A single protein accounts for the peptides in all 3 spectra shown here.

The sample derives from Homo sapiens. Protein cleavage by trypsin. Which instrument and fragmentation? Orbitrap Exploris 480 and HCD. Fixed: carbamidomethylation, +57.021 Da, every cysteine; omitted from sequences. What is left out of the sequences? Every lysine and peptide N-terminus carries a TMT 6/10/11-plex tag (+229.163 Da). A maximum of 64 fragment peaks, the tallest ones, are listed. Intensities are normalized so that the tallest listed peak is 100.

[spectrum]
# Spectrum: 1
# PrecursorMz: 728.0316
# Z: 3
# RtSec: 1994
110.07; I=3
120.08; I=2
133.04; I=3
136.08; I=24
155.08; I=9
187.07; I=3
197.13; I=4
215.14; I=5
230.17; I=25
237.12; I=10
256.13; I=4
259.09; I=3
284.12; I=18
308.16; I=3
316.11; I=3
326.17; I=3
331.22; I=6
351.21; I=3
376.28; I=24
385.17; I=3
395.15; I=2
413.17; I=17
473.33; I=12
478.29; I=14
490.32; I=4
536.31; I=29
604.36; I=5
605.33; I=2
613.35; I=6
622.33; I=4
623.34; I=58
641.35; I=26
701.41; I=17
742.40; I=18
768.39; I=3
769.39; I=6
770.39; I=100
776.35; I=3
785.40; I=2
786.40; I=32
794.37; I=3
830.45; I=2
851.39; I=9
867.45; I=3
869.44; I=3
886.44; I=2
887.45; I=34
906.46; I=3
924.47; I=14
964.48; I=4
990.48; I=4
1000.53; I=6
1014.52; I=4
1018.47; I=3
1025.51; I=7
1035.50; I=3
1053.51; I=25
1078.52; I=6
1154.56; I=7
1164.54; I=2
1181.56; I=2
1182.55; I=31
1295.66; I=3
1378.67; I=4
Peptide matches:
1) TFYEPGEEITYSCK 99%
Annotation:
| m/z | ion |
|---|---|
| 376.28 | y1 |
| 536.31 | y2 |
| 623.34 | y3 |
| 786.40 | y4 |
| 887.45 | y5 |
| 1000.53 | y6 |
| 331.22 | b1 |
| 478.29 | b2 |
| 641.35 | b3 |
| 770.39 | b4 |
| 867.45 | b5 |
| 924.47 | b6 |
| 1053.51 | b7 |
| 1182.55 | b8 |
| 605.33 | y3-H2O |
| 768.39 | y4-H2O |
| 869.44 | y5-H2O |
| 906.46 | b6-H2O |
| 1035.50 | b7-H2O |
| 1164.54 | b8-H2O |
| 1378.67 | b10-H2O |
| 613.35 | a3 |
| 742.40 | a4 |
| 1025.51 | a7 |
| 1154.56 | a8 |
| 155.08 | internal-PG |
| 187.07 | internal-GE |
| 197.13 | internal-IT-H2O |
| 215.14 | internal-IT |
| 259.09 | internal-EE |
| 284.12 | internal-EPG |
| 316.11 | internal-GEE |
| 413.17 | internal-EPGE |
| 120.08 | imm F |
| 133.04 | imm C(cam) |
| 136.08 | imm Y |
| 230.17 | whole tag |

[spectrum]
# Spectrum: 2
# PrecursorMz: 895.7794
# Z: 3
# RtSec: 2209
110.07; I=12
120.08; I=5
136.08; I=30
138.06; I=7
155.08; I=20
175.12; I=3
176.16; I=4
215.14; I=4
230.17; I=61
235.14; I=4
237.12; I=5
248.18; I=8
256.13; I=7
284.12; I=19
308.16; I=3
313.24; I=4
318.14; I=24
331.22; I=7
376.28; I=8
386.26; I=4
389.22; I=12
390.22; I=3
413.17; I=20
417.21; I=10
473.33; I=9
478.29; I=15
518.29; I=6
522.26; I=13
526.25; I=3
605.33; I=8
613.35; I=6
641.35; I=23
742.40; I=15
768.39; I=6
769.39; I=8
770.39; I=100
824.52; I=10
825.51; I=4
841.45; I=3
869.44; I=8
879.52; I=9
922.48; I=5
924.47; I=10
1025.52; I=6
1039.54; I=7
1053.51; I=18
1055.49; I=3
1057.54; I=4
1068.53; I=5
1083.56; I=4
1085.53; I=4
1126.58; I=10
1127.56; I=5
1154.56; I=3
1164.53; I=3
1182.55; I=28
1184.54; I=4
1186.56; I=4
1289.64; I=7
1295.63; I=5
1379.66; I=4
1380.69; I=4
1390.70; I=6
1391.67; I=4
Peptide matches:
1) TFYEPGEEITYSCKPGYVS 99%
Annotation:
| m/z | ion |
|---|---|
| 522.26 | y5 |
| 879.52 | y6 |
| 1039.54 | y7 |
| 1126.58 | y8 |
| 1289.64 | y9 |
| 1390.70 | y10 |
| 331.22 | b1 |
| 478.29 | b2 |
| 641.35 | b3 |
| 770.39 | b4 |
| 924.47 | b6 |
| 1053.51 | b7 |
| 1182.55 | b8 |
| 1295.63 | b9 |
| 1164.53 | b8-H2O |
| 613.35 | a3 |
| 742.40 | a4 |
| 1154.56 | a8 |
| 155.08 | internal-PG |
| 215.14 | internal-IT |
| 284.12 | internal-EPG |
| 318.14 | internal-PGY |
| 413.17 | internal-EPGE |
| 417.21 | internal-PGYV |
| 518.29 | internal-CK |
| 526.25 | internal-PGEEI |
| 605.33 | internal-SCK |
| 768.39 | internal-YSCK |
| 120.08 | imm F |
| 136.08 | imm Y |
| 230.17 | whole tag |

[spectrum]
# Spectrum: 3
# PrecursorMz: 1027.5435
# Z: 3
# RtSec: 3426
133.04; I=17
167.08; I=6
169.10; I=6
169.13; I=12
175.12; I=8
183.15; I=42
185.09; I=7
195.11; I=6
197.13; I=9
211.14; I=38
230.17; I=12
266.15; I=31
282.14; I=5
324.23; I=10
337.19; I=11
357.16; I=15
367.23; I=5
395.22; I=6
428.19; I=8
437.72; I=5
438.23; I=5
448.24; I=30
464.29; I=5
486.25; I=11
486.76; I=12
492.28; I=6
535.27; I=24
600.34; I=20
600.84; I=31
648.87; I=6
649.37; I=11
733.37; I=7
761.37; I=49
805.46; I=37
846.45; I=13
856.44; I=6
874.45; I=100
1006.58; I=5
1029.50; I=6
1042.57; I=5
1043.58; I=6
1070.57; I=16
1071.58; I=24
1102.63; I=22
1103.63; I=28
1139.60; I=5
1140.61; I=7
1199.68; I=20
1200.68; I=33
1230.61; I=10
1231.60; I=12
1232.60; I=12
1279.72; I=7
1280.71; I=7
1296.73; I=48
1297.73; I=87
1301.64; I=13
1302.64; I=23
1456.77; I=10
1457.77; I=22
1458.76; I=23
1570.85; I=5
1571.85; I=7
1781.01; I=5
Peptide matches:
1) W(diox)SPELPVCAPIICPPPSIPTFATLR 90%
Annotation:
| m/z | ion |
|---|---|
| 175.12 | y1 |
| 805.46 | y7 |
| 1102.63 | y10 |
| 1199.68 | y11 |
| 600.34 | y11²⁺ |
| 1296.73 | y12 |
| 648.87 | y12²⁺ |
| 1456.77 | y13 |
| 448.24 | b1 |
| 535.27 | b2 |
| 761.37 | b4 |
| 874.45 | b5 |
| 1070.57 | b7 |
| 1230.61 | b8 |
| 1301.64 | b9 |
| 856.44 | b5-H2O |
| 733.37 | a4 |
| 846.45 | a5 |
| 1042.57 | a7 |
| 282.14 | internal-PPS |
| 324.23 | internal-PII |
| 357.16 | internal-PVC |
| 428.19 | internal-PVCA |
| 492.28 | internal-PPPSI |
| 133.04 | imm C(cam) |
| 230.17 | whole tag |
| 1043.58 | a7 isotope |
| 1103.63 | y10 isotope |

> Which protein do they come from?
Beta-2-glycoprotein 1 (APOH, P02749).

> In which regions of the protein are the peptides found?
TFYEPGEEITYSCK (39-52), TFYEPGEEITYSCKPGYVS (39-57), WSPELPVCAPIICPPPSIPTFATLR (130-154).

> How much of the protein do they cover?
A total of 44 of 345 residues (13%).